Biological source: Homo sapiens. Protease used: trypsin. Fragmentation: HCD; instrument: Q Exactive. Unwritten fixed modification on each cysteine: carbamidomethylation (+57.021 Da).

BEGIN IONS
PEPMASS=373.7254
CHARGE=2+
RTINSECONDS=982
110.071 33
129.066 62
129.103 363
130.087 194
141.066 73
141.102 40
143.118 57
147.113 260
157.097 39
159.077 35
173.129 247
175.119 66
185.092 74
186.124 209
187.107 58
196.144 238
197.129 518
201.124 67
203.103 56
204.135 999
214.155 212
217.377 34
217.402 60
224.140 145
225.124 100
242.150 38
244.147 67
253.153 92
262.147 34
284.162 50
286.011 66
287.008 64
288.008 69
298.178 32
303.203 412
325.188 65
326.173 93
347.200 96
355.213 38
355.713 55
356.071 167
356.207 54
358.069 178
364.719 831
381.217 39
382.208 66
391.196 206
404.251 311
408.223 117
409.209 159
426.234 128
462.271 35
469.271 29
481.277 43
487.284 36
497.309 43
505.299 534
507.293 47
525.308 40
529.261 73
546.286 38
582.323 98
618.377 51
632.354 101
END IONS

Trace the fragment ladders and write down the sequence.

The precursor is at m/z 373.7254, its charge is 2+, and its neutral mass is 745.436 Da.

From the C-terminus, the y series, with water plus one proton (19.018) as its origin:
y1 147.113: +128.095 = K
y2 204.135: +57.022 = G
y3 303.203: +99.068 = V
y4 404.251: +101.048 = T
y5 505.299: +101.048 = T
y6 618.377: +113.078 = L/I
The last y ion falls 128.07 short of MH+, which corresponds to Q

Spectrum assigned to QLTTVGK (calc. 745.433 Da). These steps cannot tell L from I.

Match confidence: 99%
Interpreted peaks:
- y1-H2O, 129.10
- y1-NH3, 130.09
- y1, 147.11
- internal-VG, 157.10
- internal-TV-CO, 173.13
- internal-TT-H2O, 185.09
- y2-H2O, 186.12
- y2-NH3, 187.11
- internal-TV, 201.12
- internal-TT, 203.10
- y2, 204.14
- a2, 214.16
- b2-H2O, 224.14
- b2-NH3, 225.12
- b2, 242.15
- y5-H2O++, 244.15
- y5++, 253.15
- y3, 303.20
- b3-H2O, 325.19
- b3-NH3, 326.17
- prec-H2O++, 364.72
- y4, 404.25
- b4-H2O, 426.23
- y5-H2O, 487.28
- y5, 505.30
- b5-H2O, 525.31
- b6-H2O, 582.32
- y6, 618.38